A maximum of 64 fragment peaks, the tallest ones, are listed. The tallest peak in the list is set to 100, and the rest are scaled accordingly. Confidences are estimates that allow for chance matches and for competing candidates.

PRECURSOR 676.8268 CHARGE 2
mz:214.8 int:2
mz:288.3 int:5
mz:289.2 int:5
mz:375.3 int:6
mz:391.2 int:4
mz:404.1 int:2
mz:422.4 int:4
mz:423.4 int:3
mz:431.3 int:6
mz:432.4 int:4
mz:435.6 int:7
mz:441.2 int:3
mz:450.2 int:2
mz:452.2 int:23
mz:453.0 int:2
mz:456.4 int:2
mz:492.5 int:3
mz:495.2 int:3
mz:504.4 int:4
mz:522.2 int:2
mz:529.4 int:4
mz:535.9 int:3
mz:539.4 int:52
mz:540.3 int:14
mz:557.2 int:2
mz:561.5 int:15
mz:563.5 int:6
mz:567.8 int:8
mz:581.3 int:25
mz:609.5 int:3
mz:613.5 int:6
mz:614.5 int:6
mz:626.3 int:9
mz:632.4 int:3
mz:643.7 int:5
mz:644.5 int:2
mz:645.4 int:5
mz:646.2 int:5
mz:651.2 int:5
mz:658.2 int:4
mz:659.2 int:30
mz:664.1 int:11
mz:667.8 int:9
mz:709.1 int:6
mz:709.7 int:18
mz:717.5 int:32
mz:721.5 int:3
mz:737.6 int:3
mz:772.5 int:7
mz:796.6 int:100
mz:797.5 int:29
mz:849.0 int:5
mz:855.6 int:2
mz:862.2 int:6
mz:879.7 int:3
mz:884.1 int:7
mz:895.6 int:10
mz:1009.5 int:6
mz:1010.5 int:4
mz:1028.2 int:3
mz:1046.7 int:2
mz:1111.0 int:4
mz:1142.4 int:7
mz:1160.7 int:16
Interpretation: ELTNVSQEYNR, 99%
Modifications: none; Molecular formula: C56H89N17O22; Theoretical neutral mass: 1351.6368 Da; Mass error: +1.7 ppm; Cleavages seen: 6 of 10; Neutral mass: 1351.639 Da; Residues whose order the peaks leave open: E1-T3, Y9-R11
Fragment ions: 441.2 b4-NH3 | 452.2 y3 | 529.4 a5 | 539.4 b5-H2O | 540.3 b5-H2O M+1 | 563.5 y4-H2O | 581.3 y4 | 626.3 b6-H2O | 667.8 parent-H2O++ | 709.7 y5 | 772.5 b7 | 796.6 y6 | 797.5 y6 M+1 | 895.6 y7 | 1009.5 y8 | 1010.5 y8 M+1 | 1046.7 b9-H2O | 1160.7 b10-H2O

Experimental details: The sample comes from Arabidopsis thaliana. Proteins were cut into peptides with trypsin. MS/MS acquired on LTQ Orbitrap. The fragment scans are low resolution (about ±0.5 m/z).